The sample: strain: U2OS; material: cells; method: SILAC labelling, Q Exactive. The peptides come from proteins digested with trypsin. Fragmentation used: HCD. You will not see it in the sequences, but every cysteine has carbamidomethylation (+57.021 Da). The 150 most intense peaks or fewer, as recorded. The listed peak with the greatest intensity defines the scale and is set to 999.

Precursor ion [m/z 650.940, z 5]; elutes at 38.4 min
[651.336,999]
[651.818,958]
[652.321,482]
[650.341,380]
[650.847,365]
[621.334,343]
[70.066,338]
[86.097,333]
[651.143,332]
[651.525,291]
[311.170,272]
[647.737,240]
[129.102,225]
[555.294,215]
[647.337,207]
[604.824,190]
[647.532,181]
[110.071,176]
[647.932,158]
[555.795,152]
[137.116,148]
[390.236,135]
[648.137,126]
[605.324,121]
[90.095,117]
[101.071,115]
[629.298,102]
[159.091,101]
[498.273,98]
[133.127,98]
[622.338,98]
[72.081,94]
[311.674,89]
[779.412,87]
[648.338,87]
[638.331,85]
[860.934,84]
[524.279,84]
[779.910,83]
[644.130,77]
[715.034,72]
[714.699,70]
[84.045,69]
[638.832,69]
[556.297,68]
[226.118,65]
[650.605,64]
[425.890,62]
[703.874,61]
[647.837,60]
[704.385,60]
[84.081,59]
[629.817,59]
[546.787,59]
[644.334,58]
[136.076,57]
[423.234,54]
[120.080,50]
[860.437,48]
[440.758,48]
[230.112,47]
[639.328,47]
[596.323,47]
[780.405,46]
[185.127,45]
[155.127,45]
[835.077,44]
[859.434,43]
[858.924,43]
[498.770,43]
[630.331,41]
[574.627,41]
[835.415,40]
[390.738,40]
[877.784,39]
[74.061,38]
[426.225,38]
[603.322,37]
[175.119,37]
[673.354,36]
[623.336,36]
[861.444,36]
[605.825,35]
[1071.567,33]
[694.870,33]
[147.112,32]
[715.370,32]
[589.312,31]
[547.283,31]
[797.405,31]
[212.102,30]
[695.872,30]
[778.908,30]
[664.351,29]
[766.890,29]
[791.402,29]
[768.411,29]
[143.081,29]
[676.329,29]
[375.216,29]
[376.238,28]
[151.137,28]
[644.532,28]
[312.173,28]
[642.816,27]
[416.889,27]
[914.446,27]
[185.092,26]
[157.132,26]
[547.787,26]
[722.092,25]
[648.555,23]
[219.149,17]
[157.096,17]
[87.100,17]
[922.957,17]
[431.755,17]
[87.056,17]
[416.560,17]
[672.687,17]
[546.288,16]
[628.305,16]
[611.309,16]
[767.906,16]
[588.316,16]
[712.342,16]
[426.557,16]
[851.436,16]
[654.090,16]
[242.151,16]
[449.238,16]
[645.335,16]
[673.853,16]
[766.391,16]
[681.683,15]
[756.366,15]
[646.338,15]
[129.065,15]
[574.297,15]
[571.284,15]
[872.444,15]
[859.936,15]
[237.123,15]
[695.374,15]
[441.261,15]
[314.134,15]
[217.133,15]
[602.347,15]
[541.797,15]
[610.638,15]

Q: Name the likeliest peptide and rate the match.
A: IRKPFHTDNPSIQGQWHPFTNKPTTFR, probability 0.99

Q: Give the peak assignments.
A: imm P (70.066); imm T (74.061); imm Q-NH3 (84.045); imm K-NH3 (84.081); imm L/I (86.097); imm N (87.056); imm L/I M+1 (87.100); imm Q (101.071); imm H (110.071); imm F (120.080); int PS-CO (157.096); imm W (159.091); y1 (175.119); int PS (185.092); int NP (212.102); int IQ (242.151); y5++ (311.170); y5++ M+1 (311.674); y5++ M+2 (312.173); y6++ (375.216); b6++ (390.236); b6++ M+1 (390.738); y3 (423.234); b7-H2O++ (431.755); b7++ (440.758); b7++ M+1 (441.261); y11+++ (449.238); b8++ (498.273); b8++ M+1 (498.770); y4 (524.279); b9-H2O++ (546.288); b9-NH3++ (546.787); b9-NH3++ M+1 (547.283); b9-NH3++ M+2 (547.787); b9++ (555.294); b9++ M+1 (555.795); b9++ M+2 (556.297); int PFTNK (588.316); y5-H2O (603.322); y10++ (604.824); y10++ M+1 (605.324); y10++ M+2 (605.825); int PSIQGQ (611.309); y5 (621.334); y5 M+1 (622.338); y5 M+2 (623.336); b11-H2O++ (638.331); b11-H2O++ M+1 (638.832); b11++ (647.337); precursor-NH3^5 (647.532); precursor-NH3^5 M+1 (647.737); b11++ M+1 (647.837); b11++ M+2 (648.338); y11-H2O++ (664.351); y11++ (673.354); y11++ M+1 (673.853); b17+++ (681.683); b12-H2O++ (694.870); b12-H2O++ M+1 (695.374); b12++ (703.874); y18+++ (714.699); y18+++ M+1 (715.034); y18+++ M+2 (715.370); y12++ (766.391); b13++ (767.906); b13++ M+1 (768.411); b15-H2O++ (851.436); y14++ (858.924); b15++ (860.437); b15++ M+1 (860.934); b15++ M+2 (861.444); y15-NH3++ (914.446); y15++ (922.957)